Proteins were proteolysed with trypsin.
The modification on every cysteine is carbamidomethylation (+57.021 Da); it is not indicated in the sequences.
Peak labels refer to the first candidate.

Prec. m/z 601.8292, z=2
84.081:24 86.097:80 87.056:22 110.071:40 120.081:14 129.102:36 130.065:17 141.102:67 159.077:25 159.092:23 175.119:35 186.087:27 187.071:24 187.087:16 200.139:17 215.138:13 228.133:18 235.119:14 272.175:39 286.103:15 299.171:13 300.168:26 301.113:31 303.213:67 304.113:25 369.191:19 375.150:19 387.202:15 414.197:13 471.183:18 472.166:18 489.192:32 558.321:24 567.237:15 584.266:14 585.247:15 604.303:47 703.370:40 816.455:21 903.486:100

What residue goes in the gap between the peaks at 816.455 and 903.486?
Observed difference: 87.031. Matching residue: serine (S). Residue mass: 87.032.

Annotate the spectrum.
84.081,K-NH3 immonium
86.097,L/I immonium
159.077,int(GE-CO)
159.092,W immonium
175.119,y1+
187.071,int(GE)
272.175,a2+
300.168,b2+
303.213,y2+
369.191,b3-H2O+
387.202,b3+
604.303,y5+
703.370,y6+
816.455,y7+
903.486,y8+

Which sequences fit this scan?
LWSLVGEDKR
How sure: near certain

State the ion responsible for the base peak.
The peak at m/z 903.486 is y8+: the last 8 residues (SLVGEDKR), charge 1+.

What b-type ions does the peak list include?
b2 and b3.